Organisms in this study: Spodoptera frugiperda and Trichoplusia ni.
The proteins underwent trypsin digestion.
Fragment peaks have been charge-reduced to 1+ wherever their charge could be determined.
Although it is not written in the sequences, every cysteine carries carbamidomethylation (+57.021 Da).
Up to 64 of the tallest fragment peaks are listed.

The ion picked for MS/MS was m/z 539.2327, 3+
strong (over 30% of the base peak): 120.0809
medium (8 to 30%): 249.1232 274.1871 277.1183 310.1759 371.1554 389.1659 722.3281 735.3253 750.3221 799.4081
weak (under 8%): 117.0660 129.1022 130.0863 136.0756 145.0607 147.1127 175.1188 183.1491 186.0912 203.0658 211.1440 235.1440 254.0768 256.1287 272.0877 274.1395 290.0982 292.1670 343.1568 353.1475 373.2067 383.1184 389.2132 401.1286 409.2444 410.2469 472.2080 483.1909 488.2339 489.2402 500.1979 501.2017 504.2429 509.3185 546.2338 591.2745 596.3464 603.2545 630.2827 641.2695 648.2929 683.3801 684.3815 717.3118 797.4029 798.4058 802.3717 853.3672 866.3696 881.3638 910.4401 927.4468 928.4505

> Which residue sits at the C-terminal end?
R (arginine).

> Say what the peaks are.
- 117.0660: SG-CO internal
- 120.0809: imm. F
- 145.0607: SG internal
- 175.1188: y1
- 203.0658: SD internal
- 274.1871: y2
- 389.2132: y3
- 504.2429: y4
- 546.2338: b4
- 591.2745: y5
- 603.2545: b5
- 630.2827: y6-H2O
- 648.2929: y6
- 717.3118: y7-H2O
- 722.3281: a6
- 735.3253: y7
- 750.3221: b6
- 853.3672: a7
- 866.3696: y8
- 881.3638: b7

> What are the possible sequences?
MREEGFMSGSDDVR, 0.99